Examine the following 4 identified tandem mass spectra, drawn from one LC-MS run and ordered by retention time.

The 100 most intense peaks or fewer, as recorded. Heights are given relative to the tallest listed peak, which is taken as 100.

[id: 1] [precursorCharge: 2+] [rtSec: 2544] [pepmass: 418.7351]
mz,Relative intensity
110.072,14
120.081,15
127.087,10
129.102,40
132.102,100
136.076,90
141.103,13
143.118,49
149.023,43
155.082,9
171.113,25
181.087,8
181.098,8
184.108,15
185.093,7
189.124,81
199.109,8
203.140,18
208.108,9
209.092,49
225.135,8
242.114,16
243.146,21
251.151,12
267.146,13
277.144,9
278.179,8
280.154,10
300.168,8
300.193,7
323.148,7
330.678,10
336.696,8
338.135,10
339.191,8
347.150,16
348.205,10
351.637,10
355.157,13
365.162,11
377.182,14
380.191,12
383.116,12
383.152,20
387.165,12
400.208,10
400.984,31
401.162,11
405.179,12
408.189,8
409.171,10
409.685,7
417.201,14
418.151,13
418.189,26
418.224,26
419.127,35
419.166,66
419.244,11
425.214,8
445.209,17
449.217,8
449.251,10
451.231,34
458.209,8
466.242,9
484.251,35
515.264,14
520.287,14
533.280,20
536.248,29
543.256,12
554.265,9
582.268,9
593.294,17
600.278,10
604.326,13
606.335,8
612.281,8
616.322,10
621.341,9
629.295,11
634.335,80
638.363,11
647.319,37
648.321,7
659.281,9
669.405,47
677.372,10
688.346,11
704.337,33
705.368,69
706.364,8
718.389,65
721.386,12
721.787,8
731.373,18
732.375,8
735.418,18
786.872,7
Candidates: {"TPLHANAL": "99%"}
Chemical formula: C37H61N11O11
Mass error: +0.5 ppm
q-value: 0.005
Organism: Homo sapiens
Peak identities:
132.10  y1
634.34  b6
705.37  b7
718.39  y7-NH3
171.11  a2
533.28  internal PLHAN
735.42  y7
203.14  y2
110.07  Imm-H
520.29  b5
688.35  b7-NH3
638.36  y6
419.24  internal PLHA
449.25  b4
616.32  b6-H2O
348.21  internal PLH
677.37  a7
621.34  y6-NH3
199.11  b2
181.10  b2-H2O
606.34  a6
323.15  internal HAN

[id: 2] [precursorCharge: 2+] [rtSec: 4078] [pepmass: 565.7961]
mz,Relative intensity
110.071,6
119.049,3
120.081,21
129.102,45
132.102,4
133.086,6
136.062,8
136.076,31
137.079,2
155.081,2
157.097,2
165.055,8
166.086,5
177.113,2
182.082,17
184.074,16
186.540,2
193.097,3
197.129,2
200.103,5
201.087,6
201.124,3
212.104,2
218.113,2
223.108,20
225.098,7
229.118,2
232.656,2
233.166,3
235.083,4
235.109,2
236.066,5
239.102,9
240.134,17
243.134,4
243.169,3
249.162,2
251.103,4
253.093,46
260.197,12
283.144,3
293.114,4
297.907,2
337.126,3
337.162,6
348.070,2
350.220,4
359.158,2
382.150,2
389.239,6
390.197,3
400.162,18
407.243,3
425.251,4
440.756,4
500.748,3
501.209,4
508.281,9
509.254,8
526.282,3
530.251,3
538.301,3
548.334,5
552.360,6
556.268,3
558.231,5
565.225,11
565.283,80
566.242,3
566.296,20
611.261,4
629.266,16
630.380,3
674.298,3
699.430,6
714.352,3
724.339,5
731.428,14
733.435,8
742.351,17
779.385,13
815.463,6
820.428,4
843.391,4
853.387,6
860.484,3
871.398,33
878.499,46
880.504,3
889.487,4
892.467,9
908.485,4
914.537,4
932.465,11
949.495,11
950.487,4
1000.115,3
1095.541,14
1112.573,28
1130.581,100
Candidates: {"DHFTGAIEKL": "99%"}
Chemical formula: C51H79N13O16
Mass error: +0.8 ppm
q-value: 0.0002
Organism: Homo sapiens
Peak identities:
1130.58  p
253.09  b2
878.50  y8
871.40  b8
120.08  Imm-F
400.16  b3
742.35  b7
629.27  b6
731.43  y7
260.20  y2
508.28  y9++
225.10  a2
853.39  b8-H2O
110.07  Imm-H
389.24  y3
724.34  b7-H2O
558.23  b5
235.08  b2-H2O
132.10  y1
611.26  b6-H2O
501.21  b4
860.48  y8-H2O
714.35  a7
630.38  y6
243.17  y2-NH3
382.15  b3-H2O
Another precursor seems to contribute: FYRTPNLGY/2 at m/z 565.79, with y1 182.08, y2 239.10, b6 779.39, y7 820.43, b7 892.47, b8 949.50

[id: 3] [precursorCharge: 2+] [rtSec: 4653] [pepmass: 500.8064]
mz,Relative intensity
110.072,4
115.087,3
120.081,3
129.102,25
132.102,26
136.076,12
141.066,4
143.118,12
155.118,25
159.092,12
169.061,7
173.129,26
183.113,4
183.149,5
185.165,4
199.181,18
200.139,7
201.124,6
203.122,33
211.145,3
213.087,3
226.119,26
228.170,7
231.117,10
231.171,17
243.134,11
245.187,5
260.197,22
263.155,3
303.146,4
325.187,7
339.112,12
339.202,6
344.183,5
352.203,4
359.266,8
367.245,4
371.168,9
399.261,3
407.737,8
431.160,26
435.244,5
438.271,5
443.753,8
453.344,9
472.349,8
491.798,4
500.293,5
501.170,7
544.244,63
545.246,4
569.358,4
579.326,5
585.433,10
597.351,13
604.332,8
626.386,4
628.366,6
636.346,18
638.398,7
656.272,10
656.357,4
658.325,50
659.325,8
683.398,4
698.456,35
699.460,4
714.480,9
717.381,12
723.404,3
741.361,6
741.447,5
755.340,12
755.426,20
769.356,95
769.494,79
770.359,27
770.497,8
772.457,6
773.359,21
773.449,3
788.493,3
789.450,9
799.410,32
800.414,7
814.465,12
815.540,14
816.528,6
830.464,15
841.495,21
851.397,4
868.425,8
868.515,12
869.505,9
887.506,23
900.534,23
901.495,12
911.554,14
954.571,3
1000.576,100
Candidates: {"ANTEIIVKL": "90%"}
Chemical formula: C45H81N11O14
Mass error: +1.8 ppm
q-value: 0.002
Organism: Homo sapiens
Peak identities:
132.10  y1
260.20  y2
911.55  y8-H2O
585.43  y5
869.51  b8
714.48  y6
359.27  y3
472.35  y4
169.06  b2-NH3
491.80  p-H2O++
399.26  y7-H2O++
723.40  b7-H2O
Another precursor seems to contribute: VMAPRTVLL/2 at m/z 500.31, with b2 231.12, y2 245.19, b6 656.36, y6 698.46, b7 755.43, y7 769.49, y8 900.53

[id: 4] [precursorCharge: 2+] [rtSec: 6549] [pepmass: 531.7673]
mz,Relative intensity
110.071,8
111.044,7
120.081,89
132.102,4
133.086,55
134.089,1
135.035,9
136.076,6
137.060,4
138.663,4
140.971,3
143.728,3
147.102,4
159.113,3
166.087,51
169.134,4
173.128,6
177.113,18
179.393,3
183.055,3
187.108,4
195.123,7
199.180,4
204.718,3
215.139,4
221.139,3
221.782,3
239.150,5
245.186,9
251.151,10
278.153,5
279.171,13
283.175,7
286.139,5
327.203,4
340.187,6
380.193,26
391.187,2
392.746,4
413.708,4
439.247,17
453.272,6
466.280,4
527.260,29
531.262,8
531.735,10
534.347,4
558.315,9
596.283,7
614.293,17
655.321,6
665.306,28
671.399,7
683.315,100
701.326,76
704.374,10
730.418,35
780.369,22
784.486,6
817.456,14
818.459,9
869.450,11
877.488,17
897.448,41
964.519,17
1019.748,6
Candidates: {"[Acetyl]-SIHFSSPVF": "99%"}
Chemical formula: C51H71N11O14
Mass error: +1.7 ppm
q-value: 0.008
Organism: Homo sapiens
Peak identities:
683.32  b6-H2O
120.08  Imm-F
701.33  b6
166.09  y1
897.45  b8
527.26  b4
380.19  b3
780.37  b7-H2O
614.29  b5
869.45  a8
251.15  internal IH
110.07  Imm-H
596.28  b5-H2O
215.14  a2

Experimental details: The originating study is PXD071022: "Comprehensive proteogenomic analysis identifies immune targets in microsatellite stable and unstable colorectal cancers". Sample from Homo sapiens. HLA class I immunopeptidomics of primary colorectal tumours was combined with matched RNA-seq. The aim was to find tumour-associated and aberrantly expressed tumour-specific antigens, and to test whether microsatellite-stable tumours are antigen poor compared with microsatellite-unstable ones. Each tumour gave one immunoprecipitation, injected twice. No digest: the peptides were measured without adding a protease. The instrument was Orbitrap Ascend.